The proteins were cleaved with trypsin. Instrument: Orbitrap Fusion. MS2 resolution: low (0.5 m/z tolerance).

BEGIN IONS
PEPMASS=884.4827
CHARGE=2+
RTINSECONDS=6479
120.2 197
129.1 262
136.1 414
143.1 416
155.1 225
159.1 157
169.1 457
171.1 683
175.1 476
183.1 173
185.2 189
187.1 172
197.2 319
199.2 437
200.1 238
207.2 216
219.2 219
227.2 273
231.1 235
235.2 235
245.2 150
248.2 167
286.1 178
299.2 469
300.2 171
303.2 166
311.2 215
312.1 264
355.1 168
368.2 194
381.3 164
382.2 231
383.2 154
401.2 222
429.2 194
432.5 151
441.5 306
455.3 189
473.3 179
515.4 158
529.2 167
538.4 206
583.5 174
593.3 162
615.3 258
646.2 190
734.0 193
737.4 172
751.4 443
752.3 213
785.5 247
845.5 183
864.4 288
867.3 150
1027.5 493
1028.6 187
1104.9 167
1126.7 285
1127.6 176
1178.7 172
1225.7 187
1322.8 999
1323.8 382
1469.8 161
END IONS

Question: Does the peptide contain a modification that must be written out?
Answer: Nope.

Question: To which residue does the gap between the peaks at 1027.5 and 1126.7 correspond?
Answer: A residue mass of 99.1, that of valine (V), matches the observed gap of 99.2.

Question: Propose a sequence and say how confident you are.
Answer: GLQFPVVYLPFAFNR - secure, 99%

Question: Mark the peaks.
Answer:
136.1	imm Y
143.1	a2
171.1	b2
175.1	y1
299.2	b3
429.2	b4-NH3
751.4	y6
752.3	y6 M+1
864.4	y7
1027.5	y8
1028.6	y8 M+1
1126.7	y9
1127.6	y9 M+1
1225.7	y10
1322.8	y11
1323.8	y11 M+1
1469.8	y12